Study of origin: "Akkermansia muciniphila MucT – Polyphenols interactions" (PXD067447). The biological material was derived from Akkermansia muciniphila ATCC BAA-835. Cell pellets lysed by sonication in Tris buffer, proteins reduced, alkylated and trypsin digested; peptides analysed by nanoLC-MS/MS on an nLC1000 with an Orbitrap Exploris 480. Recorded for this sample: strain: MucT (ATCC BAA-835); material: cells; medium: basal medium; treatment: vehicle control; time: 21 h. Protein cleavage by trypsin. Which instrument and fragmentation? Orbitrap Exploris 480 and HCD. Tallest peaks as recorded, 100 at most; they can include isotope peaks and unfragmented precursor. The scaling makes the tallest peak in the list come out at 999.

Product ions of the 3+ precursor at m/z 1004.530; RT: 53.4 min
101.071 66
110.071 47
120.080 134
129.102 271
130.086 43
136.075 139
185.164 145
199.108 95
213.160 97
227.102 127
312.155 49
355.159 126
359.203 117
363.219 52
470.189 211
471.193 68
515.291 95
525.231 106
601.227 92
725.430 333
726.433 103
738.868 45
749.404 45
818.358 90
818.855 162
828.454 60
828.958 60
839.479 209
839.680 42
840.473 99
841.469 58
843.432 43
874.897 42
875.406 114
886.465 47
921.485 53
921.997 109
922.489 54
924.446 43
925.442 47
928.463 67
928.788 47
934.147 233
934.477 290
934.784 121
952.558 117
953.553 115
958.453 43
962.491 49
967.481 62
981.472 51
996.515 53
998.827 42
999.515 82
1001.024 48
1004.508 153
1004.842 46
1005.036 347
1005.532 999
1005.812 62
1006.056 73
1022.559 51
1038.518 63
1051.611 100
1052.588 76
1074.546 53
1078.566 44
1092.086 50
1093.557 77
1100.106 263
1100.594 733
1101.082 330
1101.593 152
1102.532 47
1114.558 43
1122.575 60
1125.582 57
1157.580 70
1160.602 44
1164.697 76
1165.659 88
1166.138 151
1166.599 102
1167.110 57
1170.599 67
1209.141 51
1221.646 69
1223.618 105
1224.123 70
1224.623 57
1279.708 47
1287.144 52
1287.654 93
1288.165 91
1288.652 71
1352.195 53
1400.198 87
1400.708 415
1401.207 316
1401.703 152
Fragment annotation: 359.203 y3 +PSR, 515.291 y5 +GV, 725.430 y7 +PL, 363.219 y7++, 839.479 y8 +N, 952.558 y9 +L, 1051.611 y10 +V, 1164.697 y11 +I, 828.454 y16++, 921.485 y18++ +AD, 1100.106 y21++ +PFL, 1287.144 y24++ +QDM, 1400.198 y26++ +PE, 213.160 b2 +IV, 1170.599 b10, 1223.618 b11-H2O, 185.164 a2, 998.827 p-NH3+++, 355.159 internal-PEQ, 470.189 internal-PEQD, 601.227 internal-PEQDM, 101.071 immonium Q, 120.080 immonium F, 471.193 internal-PEQD isotope, 726.433 y7 isotope, 828.958 y16++ isotope, 953.553 y9 isotope, 1224.623 b11-H2O isotope, 1287.654 y24++ isotope, 1288.165 y24++ 2nd isotope
Best match: IVPEQDMPFLADGTPVDIVLNPLGVPSR and a sodium ion in place of a proton (+21.982 Da), position not fixed by the fragments - 0.40
Observed mass: 3010.568 Da